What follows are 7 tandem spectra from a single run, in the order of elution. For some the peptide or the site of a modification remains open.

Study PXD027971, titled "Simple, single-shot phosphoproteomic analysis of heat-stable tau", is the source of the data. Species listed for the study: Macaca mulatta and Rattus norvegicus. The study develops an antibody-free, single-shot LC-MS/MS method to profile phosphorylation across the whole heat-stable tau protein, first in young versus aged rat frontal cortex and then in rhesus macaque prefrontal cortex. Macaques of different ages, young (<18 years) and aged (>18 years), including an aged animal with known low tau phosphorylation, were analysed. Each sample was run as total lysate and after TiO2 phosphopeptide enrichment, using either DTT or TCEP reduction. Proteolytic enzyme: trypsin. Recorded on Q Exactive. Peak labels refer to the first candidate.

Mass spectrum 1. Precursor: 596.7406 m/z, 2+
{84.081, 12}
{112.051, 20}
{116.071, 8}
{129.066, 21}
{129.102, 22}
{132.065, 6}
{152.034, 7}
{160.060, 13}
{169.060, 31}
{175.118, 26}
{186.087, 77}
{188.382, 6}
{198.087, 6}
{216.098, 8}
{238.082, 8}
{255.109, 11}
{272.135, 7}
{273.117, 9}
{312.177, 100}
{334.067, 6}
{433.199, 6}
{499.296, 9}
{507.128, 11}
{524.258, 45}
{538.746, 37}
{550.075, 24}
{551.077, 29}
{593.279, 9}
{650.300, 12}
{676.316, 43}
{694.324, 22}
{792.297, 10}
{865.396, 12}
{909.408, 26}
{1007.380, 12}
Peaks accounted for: 169.060 b2-NH3, 175.118 y1, 186.087 b2, 198.087 internal QS-H2O, 216.098 internal QS, 255.109 b3-H2O, 273.117 b3, 312.177 y2, 524.258 y4, 593.279 y5-H3PO4, 694.324 y6-H3PO4, 792.297 y6, 909.408 y8-H3PO4, 1007.380 y8
Match: GQSQTS[Phospho]PDHR
Conf.: 98%
Precursor mass error: -0.3 ppm | Order not fixed by the main ion series: G1-Q2, T5-S6, P7-D8

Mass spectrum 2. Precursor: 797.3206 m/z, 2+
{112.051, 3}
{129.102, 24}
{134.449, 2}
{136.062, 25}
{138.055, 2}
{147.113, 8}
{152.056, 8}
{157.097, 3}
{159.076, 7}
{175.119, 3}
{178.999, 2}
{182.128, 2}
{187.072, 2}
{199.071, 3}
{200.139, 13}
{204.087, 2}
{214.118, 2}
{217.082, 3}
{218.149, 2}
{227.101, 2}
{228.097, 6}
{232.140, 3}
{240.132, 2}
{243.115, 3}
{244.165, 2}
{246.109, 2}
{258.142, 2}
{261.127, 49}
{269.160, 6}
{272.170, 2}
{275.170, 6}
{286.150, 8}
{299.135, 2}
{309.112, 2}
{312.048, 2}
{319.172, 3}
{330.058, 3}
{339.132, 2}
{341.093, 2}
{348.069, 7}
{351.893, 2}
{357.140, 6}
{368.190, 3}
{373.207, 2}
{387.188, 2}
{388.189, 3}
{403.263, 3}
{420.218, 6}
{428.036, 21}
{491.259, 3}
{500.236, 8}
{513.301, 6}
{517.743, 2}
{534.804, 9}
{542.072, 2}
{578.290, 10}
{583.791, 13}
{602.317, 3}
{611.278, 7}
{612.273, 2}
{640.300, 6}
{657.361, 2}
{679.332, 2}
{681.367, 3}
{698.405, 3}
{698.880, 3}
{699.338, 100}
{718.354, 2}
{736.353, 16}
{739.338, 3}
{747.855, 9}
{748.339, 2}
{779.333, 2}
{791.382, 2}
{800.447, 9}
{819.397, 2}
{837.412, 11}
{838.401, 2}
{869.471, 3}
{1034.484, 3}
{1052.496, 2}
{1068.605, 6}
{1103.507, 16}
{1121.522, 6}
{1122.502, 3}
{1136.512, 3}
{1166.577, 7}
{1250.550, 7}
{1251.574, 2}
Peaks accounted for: 159.076 b2, 175.119 y1, 228.097 b3-H2O, 232.140 y2, 246.109 b3, 319.172 y3, 357.140 b4-H2O, 420.218 y4, 491.259 y5, 517.743 y11-H2O^2+, 578.290 y6, 679.332 y7, 718.354 y8-H2O, 736.353 y8, 748.339 parent-H3PO4^2+, 819.397 y9-H2O, 837.412 y9, 1034.484 y11-H2O, 1052.496 y11, 1121.522 y12-H3PO4, 1250.550 y13-H3PO4
Match: TGSES[Phospho]SQTGTSATSGR
Conf.: 70%
Next best: TGSESS[Phospho]QTGTSATSGR (25%)
Too few site-determining ions to place the modification firmly.
Further peaks fit a co-eluting peptide: VGGEGGSEEEGSDKGAK/2 at m/z 796.86, with 147.113 y1, 157.097 b2, 214.118 b3, 218.149 y2, 275.170 y3, 403.263 y4, 1136.512 y11

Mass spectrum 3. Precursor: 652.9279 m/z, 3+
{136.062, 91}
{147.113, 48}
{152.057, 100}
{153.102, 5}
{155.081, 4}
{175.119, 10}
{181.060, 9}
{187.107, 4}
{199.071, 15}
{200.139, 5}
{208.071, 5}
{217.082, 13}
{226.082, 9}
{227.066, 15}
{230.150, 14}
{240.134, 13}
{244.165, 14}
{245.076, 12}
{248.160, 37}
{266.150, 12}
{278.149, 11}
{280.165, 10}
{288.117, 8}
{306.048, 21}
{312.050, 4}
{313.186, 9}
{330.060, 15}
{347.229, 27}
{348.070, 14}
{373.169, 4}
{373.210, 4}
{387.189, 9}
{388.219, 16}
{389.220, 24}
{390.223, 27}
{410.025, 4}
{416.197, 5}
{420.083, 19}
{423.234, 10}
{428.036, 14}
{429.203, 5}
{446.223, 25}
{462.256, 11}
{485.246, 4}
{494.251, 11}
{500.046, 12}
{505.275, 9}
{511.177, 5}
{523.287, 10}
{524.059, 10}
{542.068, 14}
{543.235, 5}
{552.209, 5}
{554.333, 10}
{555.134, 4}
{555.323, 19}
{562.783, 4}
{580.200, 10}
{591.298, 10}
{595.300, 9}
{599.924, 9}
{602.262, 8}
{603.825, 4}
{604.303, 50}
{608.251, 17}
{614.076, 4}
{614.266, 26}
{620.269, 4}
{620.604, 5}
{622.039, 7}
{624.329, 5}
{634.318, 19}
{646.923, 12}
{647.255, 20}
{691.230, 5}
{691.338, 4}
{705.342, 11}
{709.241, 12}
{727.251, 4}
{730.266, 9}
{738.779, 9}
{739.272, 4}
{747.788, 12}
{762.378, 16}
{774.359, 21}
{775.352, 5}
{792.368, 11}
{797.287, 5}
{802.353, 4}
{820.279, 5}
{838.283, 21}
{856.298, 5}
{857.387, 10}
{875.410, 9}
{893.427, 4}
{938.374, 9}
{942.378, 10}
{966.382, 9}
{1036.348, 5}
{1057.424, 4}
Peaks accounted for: 147.113 y1, 217.082 a2, 227.066 b2-H2O, 230.150 y2-H2O, 245.076 b2, 248.160 y2, 347.229 y3, 387.189 internal EEK, 462.256 y4, 511.177 internal DHEE, 580.200 b5-H2O, 591.298 y5, 620.269 parent-H3PO4^3+, 620.604 parent-H3PO4^3+ 13C, 646.923 parent-H2O^3+, 647.255 parent-NH3^3+, 705.342 y6, 709.241 b6-H2O, 727.251 b6, 774.359 y7-H3PO4, 838.283 b7-H2O, 856.298 b7, 875.410 y8-H3PO4, 966.382 b8-H2O
Match: EDTDHEEKTS[Phospho]NEDVTK
Conf.: 50%
Next best: EDTDHEEKT[Phospho]SNEDVTK (40%); EDT[Phospho]DHEEKTSNEDVTK (5%)
Too few site-determining ions to place the modification firmly.
From protein: PC4 and SFRS1-interacting protein (PSIP1, F6W6Z6) | Taxon: Macaca mulatta

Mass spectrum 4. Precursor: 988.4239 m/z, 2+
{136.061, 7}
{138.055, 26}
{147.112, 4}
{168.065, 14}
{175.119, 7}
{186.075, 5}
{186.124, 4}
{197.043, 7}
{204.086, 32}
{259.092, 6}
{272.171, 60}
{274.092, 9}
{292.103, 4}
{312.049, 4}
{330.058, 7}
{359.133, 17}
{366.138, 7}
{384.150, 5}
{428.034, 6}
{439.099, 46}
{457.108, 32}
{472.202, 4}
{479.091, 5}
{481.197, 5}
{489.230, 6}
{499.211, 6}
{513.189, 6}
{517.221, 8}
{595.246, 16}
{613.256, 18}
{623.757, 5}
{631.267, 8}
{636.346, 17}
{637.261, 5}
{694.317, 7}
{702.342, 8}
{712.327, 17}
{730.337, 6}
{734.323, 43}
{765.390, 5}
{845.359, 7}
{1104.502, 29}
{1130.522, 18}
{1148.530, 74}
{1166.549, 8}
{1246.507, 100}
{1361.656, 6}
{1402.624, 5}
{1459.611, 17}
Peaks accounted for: 175.119 y1, 272.171 y2, 384.150 internal PGGGD, 489.230 a6, 499.211 b6-H2O, 513.189 internal PGGGDE, 517.221 b6, 613.256 b8-H2O, 623.757 y12^2+, 631.267 b8, 636.346 y6-H3PO4, 637.261 y5, 702.342 a9, 712.327 b9-H2O, 730.337 b9, 734.323 y6, 765.390 y7-H3PO4, 845.359 y7-H2O, 1148.530 y12-H3PO4, 1246.507 y12, 1361.656 y15-H3PO4, 1459.611 y15
Match: SSEGGVGGVPGGGDEPPTS[Phospho]PR
Conf.: 85%
Precursor mass error: +0.6 ppm | From protein: Insulin receptor substrate 2 (IRS2, F7DE94) | Taxon: Macaca mulatta | Order not fixed by the main ion series: S1-V6, P10-E15, P17-S19

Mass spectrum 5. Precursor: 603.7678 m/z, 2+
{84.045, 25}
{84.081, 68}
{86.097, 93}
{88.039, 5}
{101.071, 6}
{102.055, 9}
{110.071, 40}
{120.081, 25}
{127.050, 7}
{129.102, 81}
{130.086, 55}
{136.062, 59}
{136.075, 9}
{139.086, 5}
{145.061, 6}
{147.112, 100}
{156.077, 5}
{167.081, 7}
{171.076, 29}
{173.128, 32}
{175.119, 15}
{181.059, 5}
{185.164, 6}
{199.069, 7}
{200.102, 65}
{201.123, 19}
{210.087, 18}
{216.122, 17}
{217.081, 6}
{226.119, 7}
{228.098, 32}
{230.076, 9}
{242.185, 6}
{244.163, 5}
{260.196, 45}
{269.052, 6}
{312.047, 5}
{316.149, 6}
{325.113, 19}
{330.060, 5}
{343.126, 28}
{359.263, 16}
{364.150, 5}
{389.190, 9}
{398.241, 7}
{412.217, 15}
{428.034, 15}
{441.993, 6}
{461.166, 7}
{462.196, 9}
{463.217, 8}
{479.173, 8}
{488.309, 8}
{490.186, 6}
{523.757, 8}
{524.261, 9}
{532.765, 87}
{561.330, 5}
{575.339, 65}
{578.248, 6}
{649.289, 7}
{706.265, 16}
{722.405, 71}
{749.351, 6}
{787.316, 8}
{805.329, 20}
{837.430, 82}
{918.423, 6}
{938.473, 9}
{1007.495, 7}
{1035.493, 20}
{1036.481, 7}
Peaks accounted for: 84.045 E-H2O immonium, 84.081 K-NH3 immonium, 86.097 L/I immonium, 88.039 D immonium, 102.055 E immonium, 120.081 F immonium, 129.102 y1-H2O, 130.086 y1-NH3, 147.112 y1, 171.076 b2-H3PO4, 242.185 y2-H2O, 260.196 y2, 269.052 b2, 316.149 internal SEV, 359.263 y3, 364.150 internal TDF, 463.217 internal FSEV, 479.173 internal DFSE, 488.309 y4, 575.339 y5, 722.405 y6, 837.430 y7, 938.473 y8, 1007.495 y9-H3PO4
Match: TS[Phospho]TDFSEVIK
Conf.: 85%
Next best: T[Phospho]STDFSEVIK (15%)
Too few site-determining ions to place the modification firmly.
Precursor mass error: -0.5 ppm | Order not fixed by the main ion series: T1-S2

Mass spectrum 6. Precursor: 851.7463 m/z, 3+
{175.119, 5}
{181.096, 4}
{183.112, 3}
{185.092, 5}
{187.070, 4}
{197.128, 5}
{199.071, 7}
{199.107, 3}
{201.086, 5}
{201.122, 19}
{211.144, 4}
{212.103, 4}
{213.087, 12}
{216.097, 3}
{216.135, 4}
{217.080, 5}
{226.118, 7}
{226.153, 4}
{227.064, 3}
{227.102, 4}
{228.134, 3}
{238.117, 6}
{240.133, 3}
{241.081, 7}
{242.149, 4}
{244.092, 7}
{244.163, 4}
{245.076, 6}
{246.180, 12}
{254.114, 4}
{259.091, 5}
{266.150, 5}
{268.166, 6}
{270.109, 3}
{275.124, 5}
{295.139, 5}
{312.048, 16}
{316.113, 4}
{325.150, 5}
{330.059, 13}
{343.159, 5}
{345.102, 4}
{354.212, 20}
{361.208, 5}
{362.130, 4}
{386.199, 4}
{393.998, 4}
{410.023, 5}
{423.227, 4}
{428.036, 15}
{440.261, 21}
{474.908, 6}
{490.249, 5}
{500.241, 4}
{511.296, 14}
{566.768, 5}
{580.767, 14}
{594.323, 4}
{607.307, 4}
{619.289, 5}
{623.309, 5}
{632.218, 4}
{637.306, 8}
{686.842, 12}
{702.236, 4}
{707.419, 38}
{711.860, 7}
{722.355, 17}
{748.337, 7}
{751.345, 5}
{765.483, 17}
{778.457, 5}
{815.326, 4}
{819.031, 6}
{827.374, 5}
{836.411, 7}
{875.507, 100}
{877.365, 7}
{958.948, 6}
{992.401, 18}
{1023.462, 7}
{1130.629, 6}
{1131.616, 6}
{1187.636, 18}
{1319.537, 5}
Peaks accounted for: 175.119 y1, 199.107 b2-NH3, 216.135 b2, 240.133 internal APA, 266.150 internal PAP, 268.166 internal APV, 343.159 internal TGPS, 354.212 y7^2+, 423.227 y4-NH3, 440.261 y4, 511.296 y5, 594.323 y13^2+, 707.419 y7, 778.457 y8, 875.507 y9, 1130.629 y12, 1187.636 y13
Match: SKSFDYGSLS[Phospho]LTGPSAPAPVAPPAR
Conf.: 25%
Next best: SKSFDY[Phospho]GSLSLTGPSAPAPVAPPAR (20%); SKSFDYGS[Phospho]LSLTGPSAPAPVAPPAR (20%); SKS[Phospho]FDYGSLSLTGPSAPAPVAPPAR (15%)
Too few site-determining ions to place the modification firmly.

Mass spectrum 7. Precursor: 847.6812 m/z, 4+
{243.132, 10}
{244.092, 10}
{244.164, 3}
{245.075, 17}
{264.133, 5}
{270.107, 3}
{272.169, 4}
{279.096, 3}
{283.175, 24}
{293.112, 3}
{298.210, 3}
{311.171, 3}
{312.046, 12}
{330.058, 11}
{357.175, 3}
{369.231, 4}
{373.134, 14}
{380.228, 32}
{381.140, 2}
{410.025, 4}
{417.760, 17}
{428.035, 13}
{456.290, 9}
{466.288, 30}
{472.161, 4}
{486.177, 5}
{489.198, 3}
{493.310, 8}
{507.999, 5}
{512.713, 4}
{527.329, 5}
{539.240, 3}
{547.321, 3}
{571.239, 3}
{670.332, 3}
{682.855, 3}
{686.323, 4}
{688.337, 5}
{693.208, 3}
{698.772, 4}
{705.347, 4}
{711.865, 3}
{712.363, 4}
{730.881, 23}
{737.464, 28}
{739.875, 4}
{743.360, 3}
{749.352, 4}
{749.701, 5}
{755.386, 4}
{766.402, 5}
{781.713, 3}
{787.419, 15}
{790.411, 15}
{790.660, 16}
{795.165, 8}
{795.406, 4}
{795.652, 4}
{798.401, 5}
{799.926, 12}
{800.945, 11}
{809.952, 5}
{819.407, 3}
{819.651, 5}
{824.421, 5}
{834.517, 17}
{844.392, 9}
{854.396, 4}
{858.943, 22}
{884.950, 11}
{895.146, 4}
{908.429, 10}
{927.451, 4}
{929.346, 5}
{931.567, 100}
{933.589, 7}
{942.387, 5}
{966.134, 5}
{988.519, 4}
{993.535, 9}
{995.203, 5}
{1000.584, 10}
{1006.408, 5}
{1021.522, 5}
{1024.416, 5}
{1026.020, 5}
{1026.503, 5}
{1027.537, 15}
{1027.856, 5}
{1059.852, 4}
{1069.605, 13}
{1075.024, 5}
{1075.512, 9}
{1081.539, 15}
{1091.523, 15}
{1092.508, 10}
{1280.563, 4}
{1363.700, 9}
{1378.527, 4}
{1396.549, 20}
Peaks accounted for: 283.175 internal PGK, 311.171 internal PGVG, 369.231 y7^2+, 380.228 internal PPGK, 417.760 y8^2+, 456.290 y4, 466.288 y9^2+, 493.310 b5, 527.329 y5, 705.347 y13^2+, 737.464 y7, 787.419 b16-H3PO4^2+, 809.952 y16-H3PO4^2+, 819.407 y31^4+, 819.651 y31^4+ 13C, 834.517 y8, 858.943 y16^2+, 931.567 y9, 1000.584 y10-H3PO4, 1059.852 y30^3+, 1081.539 y10-NH3
Match: LPPGKPGVGDVSRPFS[Phospho]PPIHSSS[Phospho]PPPIAPLAR
Conf.: 65%
Next best: LPPGKPGVGDVSRPFS[Phospho]PPIHS[Phospho]SSPPPIAPLAR (10%); LPPGKPGVGDVS[Phospho]RPFSPPIHSSS[Phospho]PPPIAPLAR (10%)
Too few site-determining ions to place the modification firmly.